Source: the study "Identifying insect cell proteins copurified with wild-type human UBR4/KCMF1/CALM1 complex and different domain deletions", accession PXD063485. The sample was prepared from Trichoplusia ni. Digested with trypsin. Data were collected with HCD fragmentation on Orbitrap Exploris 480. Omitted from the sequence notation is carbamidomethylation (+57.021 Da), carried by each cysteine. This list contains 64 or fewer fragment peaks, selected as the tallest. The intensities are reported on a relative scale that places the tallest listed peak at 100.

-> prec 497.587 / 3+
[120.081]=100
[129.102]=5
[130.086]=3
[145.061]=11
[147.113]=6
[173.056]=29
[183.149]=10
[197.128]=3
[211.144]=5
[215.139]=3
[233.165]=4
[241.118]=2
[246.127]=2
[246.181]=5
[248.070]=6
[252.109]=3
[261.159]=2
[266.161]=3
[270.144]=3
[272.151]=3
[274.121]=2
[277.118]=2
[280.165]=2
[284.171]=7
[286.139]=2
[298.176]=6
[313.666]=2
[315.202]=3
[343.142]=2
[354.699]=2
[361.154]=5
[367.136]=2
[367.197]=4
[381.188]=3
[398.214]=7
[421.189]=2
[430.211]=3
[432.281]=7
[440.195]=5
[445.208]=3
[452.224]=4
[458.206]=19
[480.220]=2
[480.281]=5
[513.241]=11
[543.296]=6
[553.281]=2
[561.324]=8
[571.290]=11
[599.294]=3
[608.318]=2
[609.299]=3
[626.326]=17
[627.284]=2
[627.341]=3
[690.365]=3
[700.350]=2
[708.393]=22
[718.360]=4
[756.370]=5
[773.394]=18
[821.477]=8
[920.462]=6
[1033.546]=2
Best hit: PLSCLFFLDNHK, 99%
Monoisotopic mass: 1489.7388 Da
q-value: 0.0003
From protein: Enhancer of mRNA-decapping protein 4 isoform X1 (LOC113501101, A0A7E5WB31)
Precursor neutral mass: 1489.739 Da
Fragment ions: y1 at 147.113 | y2 at 284.171 | y3 at 398.214 | y4 at 513.241 | y5 at 626.326 | y5++ at 313.666 | y6 at 773.394 | y7 at 920.462 | y8 at 1033.546 | b2 at 211.144 | b3 at 298.176 | b4 at 458.206 | b5 at 571.290 | b6 at 718.360 | y1-H2O at 129.102 | y1-NH3 at 130.086 | y2-H2O at 266.161 | y3-NH3 at 381.188 | y5-H2O at 608.318 | y5-NH3 at 609.299 | y6-NH3 at 756.370 | y7-NH3++ at 452.224 | b3-H2O at 280.165 | b4-H2O at 440.195 | b5-H2O at 553.281 | b6-H2O at 700.350 | a2 at 183.149 | a4 at 430.211 | a5 at 543.296 | a6 at 690.365 | int. LF-CO at 233.165 | int. CL-CO at 246.127 | int. SC at 248.070 | int. NH at 252.109 | int. LF at 261.159 | int. CL at 274.121 | int. LSC-H2O at 343.142 | int. LSC at 361.154 | int. DNH at 367.136 | int. CLF at 421.189 | int. LDNH at 480.220 | immonium F at 120.081